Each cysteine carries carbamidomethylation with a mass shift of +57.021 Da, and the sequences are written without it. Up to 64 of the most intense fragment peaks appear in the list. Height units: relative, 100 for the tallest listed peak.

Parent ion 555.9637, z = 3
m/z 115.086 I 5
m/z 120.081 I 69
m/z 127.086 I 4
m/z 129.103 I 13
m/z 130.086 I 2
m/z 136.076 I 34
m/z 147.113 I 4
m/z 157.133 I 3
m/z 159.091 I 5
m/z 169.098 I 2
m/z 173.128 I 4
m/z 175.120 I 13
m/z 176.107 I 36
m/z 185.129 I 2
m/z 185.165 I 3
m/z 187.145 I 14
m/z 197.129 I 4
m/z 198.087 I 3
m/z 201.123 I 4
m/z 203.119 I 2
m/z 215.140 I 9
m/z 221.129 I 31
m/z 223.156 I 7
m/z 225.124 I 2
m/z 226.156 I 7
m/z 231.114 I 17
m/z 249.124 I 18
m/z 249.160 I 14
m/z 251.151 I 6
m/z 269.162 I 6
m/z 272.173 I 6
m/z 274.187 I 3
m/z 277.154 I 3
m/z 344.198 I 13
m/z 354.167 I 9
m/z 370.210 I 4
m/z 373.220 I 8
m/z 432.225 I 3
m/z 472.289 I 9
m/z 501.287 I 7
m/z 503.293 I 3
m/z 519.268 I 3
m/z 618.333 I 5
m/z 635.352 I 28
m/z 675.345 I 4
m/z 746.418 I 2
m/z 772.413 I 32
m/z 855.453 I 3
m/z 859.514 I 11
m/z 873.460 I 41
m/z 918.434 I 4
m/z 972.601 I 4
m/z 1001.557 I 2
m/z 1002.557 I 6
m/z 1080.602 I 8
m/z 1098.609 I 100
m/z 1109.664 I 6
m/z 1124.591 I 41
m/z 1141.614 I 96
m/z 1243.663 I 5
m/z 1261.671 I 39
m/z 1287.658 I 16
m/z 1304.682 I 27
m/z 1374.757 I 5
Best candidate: unidentified
Precursor neutral mass: 1664.869 Da

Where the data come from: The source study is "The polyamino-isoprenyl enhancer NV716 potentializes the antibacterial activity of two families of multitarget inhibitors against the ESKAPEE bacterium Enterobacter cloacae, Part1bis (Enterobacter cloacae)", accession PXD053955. Sampled organism(s): Enterobacter cloacae. Sample details: strain: ATCC 23355; material: cell lysate; extract: streptavidin enrichment of click-labelled proteins. Proteins were subjected to digestion with trypsin. Acquired on Q Exactive Plus. The software merged each recognised isotope cluster into one peak at charge 1.